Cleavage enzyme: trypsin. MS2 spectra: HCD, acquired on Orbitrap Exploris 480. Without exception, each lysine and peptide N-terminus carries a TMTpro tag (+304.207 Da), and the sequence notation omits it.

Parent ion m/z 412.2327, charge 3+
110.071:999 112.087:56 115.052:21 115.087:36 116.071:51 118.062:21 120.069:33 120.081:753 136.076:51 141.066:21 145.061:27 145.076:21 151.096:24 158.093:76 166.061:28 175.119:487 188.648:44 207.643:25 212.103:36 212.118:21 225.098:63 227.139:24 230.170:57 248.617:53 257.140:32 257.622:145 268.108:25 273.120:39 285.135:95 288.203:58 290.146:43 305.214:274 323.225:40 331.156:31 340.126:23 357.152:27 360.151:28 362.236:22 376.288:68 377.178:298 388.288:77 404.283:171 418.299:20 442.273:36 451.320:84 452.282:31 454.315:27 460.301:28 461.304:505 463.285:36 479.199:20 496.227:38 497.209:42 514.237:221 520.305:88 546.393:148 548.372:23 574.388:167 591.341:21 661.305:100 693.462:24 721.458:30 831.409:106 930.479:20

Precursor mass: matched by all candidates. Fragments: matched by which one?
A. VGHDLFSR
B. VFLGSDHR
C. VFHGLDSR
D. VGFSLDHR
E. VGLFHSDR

Option E. Matched b and y ions stand at 4 for A, 6 for B, 4 for C, 4 for D and 12 for E.

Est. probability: 0.99
Assigned peaks: 175.119 is y1 | 290.146 is y2 | 377.178 is y3 | 514.237 is y4 | 257.622 is y4++ | 661.305 is y5 | 331.156 is y5++ | 831.409 is y7 | 404.283 is b1 | 461.304 is b2 | 574.388 is b3 | 721.458 is b4 | 158.093 is y1-NH3 | 273.120 is y2-NH3 | 360.151 is y3-NH3 | 496.227 is y4-H2O | 497.209 is y4-NH3 | 248.617 is y4-H2O++ | 376.288 is a1 | 546.393 is a3 | 693.462 is a4 | 225.098 is int(HS) | 257.140 is int(FH-CO) | 285.135 is int(FH) | 340.126 is int(HSD) | 110.071 is imm H | 112.087 is imm R-NH3 | 120.081 is imm F | 305.214 is intact tag